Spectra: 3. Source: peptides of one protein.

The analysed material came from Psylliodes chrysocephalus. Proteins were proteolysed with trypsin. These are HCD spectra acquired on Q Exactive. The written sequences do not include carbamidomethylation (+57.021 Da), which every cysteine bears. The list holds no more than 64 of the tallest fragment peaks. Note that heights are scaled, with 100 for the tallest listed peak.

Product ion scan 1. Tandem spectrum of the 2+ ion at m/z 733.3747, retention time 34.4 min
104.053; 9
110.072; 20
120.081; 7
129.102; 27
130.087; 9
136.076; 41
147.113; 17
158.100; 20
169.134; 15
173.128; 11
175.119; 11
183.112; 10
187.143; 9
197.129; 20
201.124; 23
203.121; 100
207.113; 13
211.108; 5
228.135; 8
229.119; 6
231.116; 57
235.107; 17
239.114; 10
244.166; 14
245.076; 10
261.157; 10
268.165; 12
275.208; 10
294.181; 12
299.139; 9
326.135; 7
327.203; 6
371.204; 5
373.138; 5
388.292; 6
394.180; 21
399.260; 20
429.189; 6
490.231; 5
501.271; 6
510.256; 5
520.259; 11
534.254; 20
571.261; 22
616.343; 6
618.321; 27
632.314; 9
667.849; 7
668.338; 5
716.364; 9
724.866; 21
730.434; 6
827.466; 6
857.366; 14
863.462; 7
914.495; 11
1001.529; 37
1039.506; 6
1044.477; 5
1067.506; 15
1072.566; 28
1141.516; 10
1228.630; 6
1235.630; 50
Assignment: MVYASSFEYLKK (confident, 99%)
Ions assigned:
104.053: imm(M)
120.081: imm(F)
129.102: y1-H2O
130.087: y1-NH3
136.076: imm(Y)
147.113: y1
203.121: a2
207.113: int(YA-CO)
231.116: b2
235.107: int(YA)
275.208: y2
388.292: y3
394.180: b3
501.271: y8++
618.321: y10++
667.849: y11++
724.866: parent-NH3++
827.466: y6
914.495: y7
1001.529: y8
1072.566: y9
1235.630: y10

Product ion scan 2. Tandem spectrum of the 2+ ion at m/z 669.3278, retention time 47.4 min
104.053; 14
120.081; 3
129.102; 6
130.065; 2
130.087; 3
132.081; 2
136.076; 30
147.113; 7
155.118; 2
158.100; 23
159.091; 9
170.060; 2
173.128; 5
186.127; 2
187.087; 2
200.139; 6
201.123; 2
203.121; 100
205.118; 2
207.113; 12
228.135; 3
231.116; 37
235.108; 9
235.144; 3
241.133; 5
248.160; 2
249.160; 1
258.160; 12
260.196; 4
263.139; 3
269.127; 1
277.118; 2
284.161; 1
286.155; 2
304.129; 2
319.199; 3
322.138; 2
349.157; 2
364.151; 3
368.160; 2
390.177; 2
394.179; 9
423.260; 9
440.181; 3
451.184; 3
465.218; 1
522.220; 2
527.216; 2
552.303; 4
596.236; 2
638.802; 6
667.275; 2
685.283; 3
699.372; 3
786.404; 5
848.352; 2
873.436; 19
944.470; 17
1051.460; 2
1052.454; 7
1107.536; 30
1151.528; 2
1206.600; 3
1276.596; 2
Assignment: MVYASSFEYLK (confident, 99%)
Ions assigned:
104.053: imm(M)
120.081: imm(F)
129.102: y1-H2O
130.087: y1-NH3
136.076: imm(Y)
147.113: y1
203.121: a2
207.113: int(YA-CO)
231.116: b2
235.108: int(YA)
235.144: int(VY-CO)
260.196: y2
263.139: int(VY)
277.118: int(FE)
304.129: int(YAS-H2O)
322.138: int(YAS)
364.151: int(SFE)
394.179: b3
423.260: y3
440.181: int(FEY)
451.184: int(SSFE)
465.218: b4
527.216: int(SFEY)
552.303: y4
699.372: y5
786.404: y6
873.436: y7
944.470: y8
1107.536: y9
1206.600: y10

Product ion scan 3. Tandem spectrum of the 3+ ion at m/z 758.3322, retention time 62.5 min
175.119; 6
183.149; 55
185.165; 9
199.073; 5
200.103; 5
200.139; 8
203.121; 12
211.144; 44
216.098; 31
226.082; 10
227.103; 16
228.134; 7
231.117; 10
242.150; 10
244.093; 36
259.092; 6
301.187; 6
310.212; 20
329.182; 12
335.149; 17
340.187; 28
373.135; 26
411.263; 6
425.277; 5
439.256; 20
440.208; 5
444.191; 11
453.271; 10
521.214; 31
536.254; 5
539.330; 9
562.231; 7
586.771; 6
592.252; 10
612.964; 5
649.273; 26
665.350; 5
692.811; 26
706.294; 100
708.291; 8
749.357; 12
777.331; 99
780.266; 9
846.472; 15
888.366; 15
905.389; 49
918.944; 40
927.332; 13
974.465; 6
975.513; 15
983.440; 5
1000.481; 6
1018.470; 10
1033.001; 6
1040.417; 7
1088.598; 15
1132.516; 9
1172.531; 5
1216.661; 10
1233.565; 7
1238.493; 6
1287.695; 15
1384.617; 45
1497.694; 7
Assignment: NEEYEDFLTNLQAGGAGECR (confident, 99%)
Ions assigned:
175.119: y1
200.103: int(QA)
200.139: int(NL-CO)
216.098: a2
226.082: b2-H2O
228.134: int(NL)
242.150: int(LQ)
244.093: b2
259.092: int(EE)
329.182: int(LTN)
335.149: y2
373.135: b3
444.191: y9-H2O++
521.214: y4
592.252: y5
649.273: y6
706.294: y7
777.331: y8
780.266: b6
888.366: y9-NH3
905.389: y9
927.332: b7
1018.470: y10
1040.417: b8
1132.516: y11
1233.565: y12
1238.493: b10-NH3

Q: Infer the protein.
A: ADF-H domain-containing protein (PSYICH_LOCUS6932, A0A9P0CVM0).

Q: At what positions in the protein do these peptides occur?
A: NEEYEDFLTNLQAGGAGECR (46-65), MVYASSFEYLK (105-115), MVYASSFEYLKK (105-116).

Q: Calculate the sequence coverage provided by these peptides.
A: Of the 148 residues in the protein, the peptides cover 32, or 22%.